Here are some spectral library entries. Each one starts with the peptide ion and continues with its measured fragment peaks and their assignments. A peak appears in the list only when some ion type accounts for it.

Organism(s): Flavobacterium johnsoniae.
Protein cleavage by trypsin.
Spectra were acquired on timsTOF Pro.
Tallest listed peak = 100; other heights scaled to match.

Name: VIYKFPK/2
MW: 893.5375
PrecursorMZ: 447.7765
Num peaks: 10
226.1546 12 y2-18
227.1368 7 y2-17
244.1624 17 y2
391.2340 41 y3
398.2391 8 y6^2
439.2303 49 int YKF
519.3294 21 y4
651.3857 5 b5
682.3938 100 y5
795.4730 71 y6
Conf.: 99%

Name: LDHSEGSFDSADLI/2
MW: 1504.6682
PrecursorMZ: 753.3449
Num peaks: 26
229.1216 2 b2
274.1015 5 int SEG
387.1886 5 int SADL
453.2043 2 b4
564.2372 5 b5-18
573.7369 2 b11^2
574.2400 3 b11^2 iso1
582.2509 8 b5
639.2759 5 b6
678.7916 6 b13-18^2
679.2908 7 b13-18^2 iso1
698.3108 2 a7
708.2929 9 b7-18
726.3054 11 b7
855.3557 5 b8-18
873.3732 9 b8
970.3905 5 b9-18
988.4014 22 b9
1057.4207 20 b10-18
1075.4338 19 b10
1128.4570 8 b11-18
1146.4684 6 b11
1243.4822 13 b12-18
1261.4961 100 b12
1346.5868 13 a13
1374.5813 40 b13
Conf.: 99%

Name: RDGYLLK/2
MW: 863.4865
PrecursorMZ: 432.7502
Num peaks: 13
255.1070 2 b2-17
260.1950 6 y2
272.1354 3 b2
301.1584 3 a3
329.1600 8 b3
464.2281 18 a4
492.2192 67 b4
577.3082 56 a5
588.2709 4 b5-17
605.3069 100 b5
690.3951 46 y6-18
718.3876 39 b6
864.4919 45 p
Conf.: 95%